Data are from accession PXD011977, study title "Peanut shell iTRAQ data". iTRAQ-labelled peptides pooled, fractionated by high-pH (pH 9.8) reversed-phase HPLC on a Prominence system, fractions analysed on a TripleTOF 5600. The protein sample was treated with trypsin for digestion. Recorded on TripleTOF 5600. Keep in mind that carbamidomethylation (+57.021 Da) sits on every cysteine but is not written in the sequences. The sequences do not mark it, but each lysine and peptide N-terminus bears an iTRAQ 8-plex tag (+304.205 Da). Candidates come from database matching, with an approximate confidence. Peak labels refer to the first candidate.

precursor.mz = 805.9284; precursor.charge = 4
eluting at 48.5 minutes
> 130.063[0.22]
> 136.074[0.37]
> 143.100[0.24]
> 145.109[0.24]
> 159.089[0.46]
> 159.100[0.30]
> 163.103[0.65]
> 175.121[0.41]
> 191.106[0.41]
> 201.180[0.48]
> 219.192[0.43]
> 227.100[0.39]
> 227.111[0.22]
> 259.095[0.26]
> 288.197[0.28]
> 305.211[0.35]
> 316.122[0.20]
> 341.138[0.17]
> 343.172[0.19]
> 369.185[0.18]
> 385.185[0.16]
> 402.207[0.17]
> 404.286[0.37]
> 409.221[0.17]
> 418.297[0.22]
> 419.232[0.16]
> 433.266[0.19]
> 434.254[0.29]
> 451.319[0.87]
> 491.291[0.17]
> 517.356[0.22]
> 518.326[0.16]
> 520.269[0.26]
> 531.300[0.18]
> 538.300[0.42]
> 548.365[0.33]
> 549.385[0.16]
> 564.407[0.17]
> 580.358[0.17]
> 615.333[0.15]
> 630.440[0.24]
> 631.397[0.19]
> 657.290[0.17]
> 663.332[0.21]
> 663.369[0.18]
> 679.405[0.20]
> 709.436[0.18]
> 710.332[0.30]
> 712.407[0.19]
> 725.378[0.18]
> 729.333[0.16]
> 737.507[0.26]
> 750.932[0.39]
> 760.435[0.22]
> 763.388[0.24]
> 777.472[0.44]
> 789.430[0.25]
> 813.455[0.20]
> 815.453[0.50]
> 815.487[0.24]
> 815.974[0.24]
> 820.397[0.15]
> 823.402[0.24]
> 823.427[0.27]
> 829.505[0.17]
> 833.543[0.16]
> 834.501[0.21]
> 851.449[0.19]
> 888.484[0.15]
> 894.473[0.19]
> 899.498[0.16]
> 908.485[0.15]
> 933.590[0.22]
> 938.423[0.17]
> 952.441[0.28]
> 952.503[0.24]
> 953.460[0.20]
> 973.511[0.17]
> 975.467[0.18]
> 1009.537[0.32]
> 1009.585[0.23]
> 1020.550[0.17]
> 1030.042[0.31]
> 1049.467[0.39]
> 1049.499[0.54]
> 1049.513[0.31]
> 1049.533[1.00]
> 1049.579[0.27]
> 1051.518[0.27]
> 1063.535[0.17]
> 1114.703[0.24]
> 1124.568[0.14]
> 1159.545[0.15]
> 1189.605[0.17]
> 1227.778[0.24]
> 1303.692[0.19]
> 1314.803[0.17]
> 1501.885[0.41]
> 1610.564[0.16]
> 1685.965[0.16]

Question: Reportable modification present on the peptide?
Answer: Modifications to report: none.

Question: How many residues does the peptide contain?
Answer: It contains 22 residues.

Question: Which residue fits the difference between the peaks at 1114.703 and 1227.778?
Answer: Gap 113.075: leucine or isoleucine (L/I), residue mass 113.084.

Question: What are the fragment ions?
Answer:
175.121 → y1 +R
288.197 → y2 +L
538.300 → y4 +YS
710.332 → y6 +GD
823.427 → y7 +I
1049.533 → y9 +PE
737.507 → b1 +K
1114.703 → b4 +LYT
1227.778 → b5 +L
1314.803 → b6 +S
750.932 → b8++ +AD
815.453 → b9++ +E
908.485 → b10++ +W
1030.042 → b12++ +EN
899.498 → b10-H2O++
136.074 → Y immonium
159.089 → W immonium
305.211 → cleaved tag

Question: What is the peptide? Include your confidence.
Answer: KLYTLSADEWENIPEIGDYSLR
Confidence in the match: almost certain

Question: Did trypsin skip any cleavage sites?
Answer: No cut occurred after K1, so the count is 1.

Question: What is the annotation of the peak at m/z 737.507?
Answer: The ion observed at m/z 737.507 is b1. It represents the first residue (K), charge 1+.

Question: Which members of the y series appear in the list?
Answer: y1, y2, y4, y6, y7 and y9.

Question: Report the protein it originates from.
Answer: Ubiquitin-like domain-containing protein (Ahy_A03g011105, A0A445DPL4), residues 241 to 262 (not unique: other genes encoding it, 1).